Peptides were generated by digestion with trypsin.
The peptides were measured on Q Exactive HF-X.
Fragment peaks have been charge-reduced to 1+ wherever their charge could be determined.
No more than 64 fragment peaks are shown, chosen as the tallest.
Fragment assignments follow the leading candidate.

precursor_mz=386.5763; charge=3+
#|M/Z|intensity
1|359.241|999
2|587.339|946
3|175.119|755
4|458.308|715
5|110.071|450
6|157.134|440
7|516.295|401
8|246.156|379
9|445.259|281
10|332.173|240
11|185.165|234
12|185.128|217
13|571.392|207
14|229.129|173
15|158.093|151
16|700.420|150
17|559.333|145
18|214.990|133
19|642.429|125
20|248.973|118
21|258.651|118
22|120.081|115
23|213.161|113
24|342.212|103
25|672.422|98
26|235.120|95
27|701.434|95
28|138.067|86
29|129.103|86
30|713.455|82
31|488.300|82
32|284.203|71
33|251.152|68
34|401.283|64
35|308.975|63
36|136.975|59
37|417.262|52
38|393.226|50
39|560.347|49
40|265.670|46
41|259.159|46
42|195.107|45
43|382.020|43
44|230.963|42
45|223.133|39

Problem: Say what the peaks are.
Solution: 359.241 y3 | 587.339 b6 | 175.119 y1 | 458.308 y4 | 110.071 imm(H) | 157.134 int(LA-CO) | 516.295 b5 | 246.156 y2 | 445.259 b4 | 332.173 b3 | 185.165 int(LV-CO) | 185.128 int(LA) | 571.392 y5 | 229.129 y2-NH3 | 158.093 y1-NH3 | 700.420 b7 | 559.333 a6 | 642.429 y6 | 258.651 b5 2+ | 213.161 int(LV) | 342.212 y3-NH3 | 672.422 a7 | 235.120 int(PH) | 713.455 y7 | 488.300 a5 | 251.152 int(HL) | 417.262 a4 | 393.226 int(HLAA) | 223.133 b4 2+

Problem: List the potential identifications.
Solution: PPHLAALVLAR
Probability: 0.99

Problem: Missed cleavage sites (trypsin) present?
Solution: No missed sites.

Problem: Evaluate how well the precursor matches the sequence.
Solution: From the calculated m/z, 386.5766, an error of -0.9 ppm follows.

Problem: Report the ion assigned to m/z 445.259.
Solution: m/z 445.259 is b4: the first 4 residues (PPHL), charge 1+.